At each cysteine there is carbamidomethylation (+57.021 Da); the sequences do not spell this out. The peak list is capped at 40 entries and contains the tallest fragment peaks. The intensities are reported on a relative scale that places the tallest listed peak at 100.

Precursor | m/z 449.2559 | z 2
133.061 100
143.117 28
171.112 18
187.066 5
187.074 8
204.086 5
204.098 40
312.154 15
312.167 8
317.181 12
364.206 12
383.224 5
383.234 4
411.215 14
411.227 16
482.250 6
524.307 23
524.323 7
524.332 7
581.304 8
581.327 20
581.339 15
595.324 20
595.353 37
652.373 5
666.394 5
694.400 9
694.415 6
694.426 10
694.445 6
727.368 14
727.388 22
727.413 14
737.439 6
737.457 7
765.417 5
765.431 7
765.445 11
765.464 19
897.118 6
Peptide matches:
1. GLPVDVLAN (confidence 95%)
Mods: none
Molecular formula: C40H68N10O13
Monoisotopic mass: 896.4967 Da
Mass error: +0.6 ppm
Share of listed intensity explained: 53%
Bonds covered: 4 of 8
Cleavage: one end was not made by the enzyme
Order not shown by the fragments: G1-L2, P3-V6
Fragment assignments:
y1: 133.061
y2: 204.098
y3: 317.181
y7: 727.388
b2: 171.112
b6: 581.327
b7: 694.415
b8: 765.445
y2-NH3: 187.074
a2: 143.117
a8: 737.457
internal-PVD: 312.154
internal-PVDVL: 524.307

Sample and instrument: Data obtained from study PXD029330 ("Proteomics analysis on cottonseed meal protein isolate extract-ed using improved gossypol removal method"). Sample species: Gossypium hirsutum. Recorded for this sample: material: cottonseed meal protein isolate; treatment: gossypol removal (phosphoric acid in ethanol). The protein sample was treated with trypsin for digestion. MS/MS acquired on TripleTOF 6600.